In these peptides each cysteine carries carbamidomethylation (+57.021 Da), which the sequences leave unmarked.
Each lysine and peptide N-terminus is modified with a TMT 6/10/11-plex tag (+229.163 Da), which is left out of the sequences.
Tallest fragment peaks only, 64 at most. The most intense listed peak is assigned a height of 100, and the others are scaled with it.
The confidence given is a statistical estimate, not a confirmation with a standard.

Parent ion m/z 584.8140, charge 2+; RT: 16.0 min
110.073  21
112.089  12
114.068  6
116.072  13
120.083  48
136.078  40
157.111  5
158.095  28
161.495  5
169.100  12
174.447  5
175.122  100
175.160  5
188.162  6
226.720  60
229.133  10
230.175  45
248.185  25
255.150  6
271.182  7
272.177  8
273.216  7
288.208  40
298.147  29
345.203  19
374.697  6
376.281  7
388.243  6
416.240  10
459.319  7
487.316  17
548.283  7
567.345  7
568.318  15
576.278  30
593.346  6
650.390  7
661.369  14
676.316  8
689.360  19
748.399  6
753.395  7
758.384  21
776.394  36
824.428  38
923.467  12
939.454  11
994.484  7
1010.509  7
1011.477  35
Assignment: DACLSFAR
Certainty: 0.99
Other possibilities: none
Chemical formula: C47[13C]4H82N13[15N]O15S
Calculated mass: 1167.5909 Da
Explained intensity: 54%
Bond coverage: 7 of 7
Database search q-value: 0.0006
Measured neutral mass: 1167.613 Da
Peak assignments:
175.122 → y1
593.346 → y5
753.395 → y6
824.428 → y7
345.203 → b1
416.240 → b2
576.278 → b3
689.360 → b4
776.394 → b5
923.467 → b6
994.484 → b7
157.111 → y1-H2O
158.095 → y1-NH3
229.133 → y2-NH3
758.384 → b5-H2O
388.243 → a2
548.283 → a3
661.369 → a4
748.399 → a5
112.089 → Imm-R-NH3
120.083 → Imm-F
230.175 → tag ion

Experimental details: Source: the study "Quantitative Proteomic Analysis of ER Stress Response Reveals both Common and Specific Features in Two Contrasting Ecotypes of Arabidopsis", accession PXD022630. This sample is of Arabidopsis thaliana origin. Cleaved with trypsin. The instrument was Q Exactive, and the fragmentation method was HCD.